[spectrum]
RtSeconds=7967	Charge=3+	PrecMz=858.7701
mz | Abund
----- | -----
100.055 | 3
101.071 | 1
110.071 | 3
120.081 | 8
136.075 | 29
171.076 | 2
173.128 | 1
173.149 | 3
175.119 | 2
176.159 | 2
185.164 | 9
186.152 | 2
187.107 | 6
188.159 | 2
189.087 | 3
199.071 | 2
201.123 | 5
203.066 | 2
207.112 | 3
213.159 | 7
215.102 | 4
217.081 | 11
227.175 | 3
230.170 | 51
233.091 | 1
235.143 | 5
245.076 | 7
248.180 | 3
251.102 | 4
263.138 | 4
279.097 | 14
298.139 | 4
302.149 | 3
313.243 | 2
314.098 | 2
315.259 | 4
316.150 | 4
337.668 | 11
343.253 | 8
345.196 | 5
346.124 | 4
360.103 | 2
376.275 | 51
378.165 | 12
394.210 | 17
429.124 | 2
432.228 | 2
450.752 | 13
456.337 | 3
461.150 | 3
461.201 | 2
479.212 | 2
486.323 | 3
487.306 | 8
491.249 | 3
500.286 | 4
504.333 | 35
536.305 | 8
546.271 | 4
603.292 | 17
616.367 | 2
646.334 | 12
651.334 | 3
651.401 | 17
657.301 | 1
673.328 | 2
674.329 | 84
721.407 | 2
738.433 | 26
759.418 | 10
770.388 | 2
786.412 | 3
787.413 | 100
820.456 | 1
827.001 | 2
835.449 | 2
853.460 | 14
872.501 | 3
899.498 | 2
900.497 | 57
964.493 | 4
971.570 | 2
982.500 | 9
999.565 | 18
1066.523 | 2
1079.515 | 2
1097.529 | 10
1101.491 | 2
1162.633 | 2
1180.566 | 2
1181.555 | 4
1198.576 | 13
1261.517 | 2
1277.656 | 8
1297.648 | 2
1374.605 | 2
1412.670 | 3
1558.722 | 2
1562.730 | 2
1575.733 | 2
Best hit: (+229.16)-DSNGAILVYDVTDEDSFQK(+229.16) (0.99)
Chemical formula: C107[13C]8H178N24[15N]2O40; Precursor mass error: -0.7 ppm; Matched intensity: 85%; Neutral mass: 2573.288 Da; Order not fixed by the main ion series: none
Fragment annotation:
787.413,b6+
674.329,b5+
900.497,b7+
230.170,cleaved tag
376.275,y1+
504.333,y2+
136.075,imm. Y
738.433,y4+
999.565,b8+
651.401,y3+
603.292,b4+
853.460,y5+
279.097,YD internal
1198.576,y8+
646.334,a5+
378.165,VYD internal
217.081,TD internal
759.418,a6+
1097.529,y7+
982.500,y6+
185.164,LV-CO internal
487.306,y2-NH3+
1277.656,b10+
120.081,imm. F
213.159,LV internal
245.076,DE internal
187.107,DV-CO internal
345.196,b1+
201.123,VT internal
235.143,VY-CO internal
546.271,b3+
215.102,DV internal
316.150,DVT internal
346.124,TDE internal
263.138,VY internal
964.493,y6-H2O+
298.139,DVT-H2O internal
251.102,YD-CO internal
1181.555,y8-NH3+
491.249,LVYD internal
461.150,TDED internal
1412.670,y10+
872.501,a7+
486.323,y2-H2O+
189.087,TD-CO internal
227.175,IL internal
1297.648,y9+
360.103,DED internal
432.228,b2+
1575.733,y11+
1180.566,y8-H2O+
971.570,a8+
1162.633,b9+
203.066,DS internal
199.071,TD-H2O internal
479.212,YDVT internal
770.388,b6-NH3+
835.449,y5-H2O+
721.407,y4-NH3+
1079.515,y7-H2O+
101.071,imm. Q
173.128,VT-CO internal
657.301,b5-NH3+
Probably mixed in: (+229.16)-LIC(+57.02)GFMDDC(+57.02)K(+229.16), charge 2, m/z 858.93; its peaks: b2+ 456.337, y2+ 536.305, b3+ 616.367, y3+ 651.334, b5+ 820.456, b7+ 1066.523, y7+ 1101.491, y8+ 1261.517, y9+ 1374.605

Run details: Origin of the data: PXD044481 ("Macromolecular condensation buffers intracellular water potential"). The sample was prepared from Mus musculus. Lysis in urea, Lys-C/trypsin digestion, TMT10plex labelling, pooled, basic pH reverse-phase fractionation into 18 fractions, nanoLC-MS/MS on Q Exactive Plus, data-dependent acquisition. The sample: material: primary lung fibroblasts; tmt channels: control, hypoosmotic, hyperosmotic, low temperature, high temperature (duplicates) mixed in one run. The proteins had been digested by trypsin. The technique used to fragment the peptides was HCD.